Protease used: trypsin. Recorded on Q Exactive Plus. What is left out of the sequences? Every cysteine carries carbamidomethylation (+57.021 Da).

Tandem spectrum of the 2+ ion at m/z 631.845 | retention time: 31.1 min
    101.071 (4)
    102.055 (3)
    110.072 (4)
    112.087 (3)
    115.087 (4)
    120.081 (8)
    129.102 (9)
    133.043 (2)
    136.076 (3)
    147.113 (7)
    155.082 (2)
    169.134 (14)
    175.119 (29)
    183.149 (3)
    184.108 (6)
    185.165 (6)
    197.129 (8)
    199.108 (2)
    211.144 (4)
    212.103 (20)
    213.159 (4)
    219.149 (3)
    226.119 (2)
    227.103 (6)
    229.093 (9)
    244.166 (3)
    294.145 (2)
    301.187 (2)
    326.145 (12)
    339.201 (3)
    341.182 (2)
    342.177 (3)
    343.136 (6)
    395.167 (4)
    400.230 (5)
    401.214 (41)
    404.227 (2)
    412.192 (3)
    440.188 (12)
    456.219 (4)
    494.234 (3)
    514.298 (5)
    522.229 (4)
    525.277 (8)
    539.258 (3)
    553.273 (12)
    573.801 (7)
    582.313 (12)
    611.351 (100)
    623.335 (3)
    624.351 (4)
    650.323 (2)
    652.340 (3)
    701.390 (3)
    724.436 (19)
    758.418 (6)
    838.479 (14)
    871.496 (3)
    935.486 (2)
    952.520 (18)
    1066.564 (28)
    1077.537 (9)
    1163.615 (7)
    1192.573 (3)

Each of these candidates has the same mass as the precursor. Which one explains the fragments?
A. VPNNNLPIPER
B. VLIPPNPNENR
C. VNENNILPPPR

A. The number of matched b and y ions is 13 for A, 4 for B and 3 for C.

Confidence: confident
Annotation:
* 175.12 = y(1)
* 401.21 = y(3)
* 514.30 = y(4)
* 611.35 = y(5)
* 724.44 = y(6)
* 838.48 = y(7)
* 952.52 = y(8)
* 1066.56 = y(9)
* 1163.62 = y(10)
* 582.31 = y(10)++
* 197.13 = b(2)
* 539.26 = b(5)
* 652.34 = b(6)
* 935.49 = y(8)-NH3
* 525.28 = y(9)-NH3++
* 573.80 = y(10)-NH3++
* 294.15 = b(3)-NH3
* 522.23 = b(5)-NH3
* 169.13 = a(2)
* 623.34 = parent-NH3++
* 183.15 = LP-CO internal
* 184.11 = PN-CO internal
* 199.11 = PE-CO internal
* 211.14 = LP internal
* 212.10 = PN internal
* 227.10 = PE internal
* 229.09 = NN internal
* 326.15 = PNN internal
* 342.18 = NNL internal
* 343.14 = NNN internal
* 440.19 = PNNN internal
* 456.22 = NNNL internal
* 553.27 = PNNNL internal
* 650.32 = PNNNLP internal
* 102.06 = immonium E
* 112.09 = immonium R-NH3
Apparently also in the isolation window: SCDVTSNTCLGPSIQTR (3+), giving y(3) 404.23, y(6) 701.39, y(7) 758.42, y(8) 871.50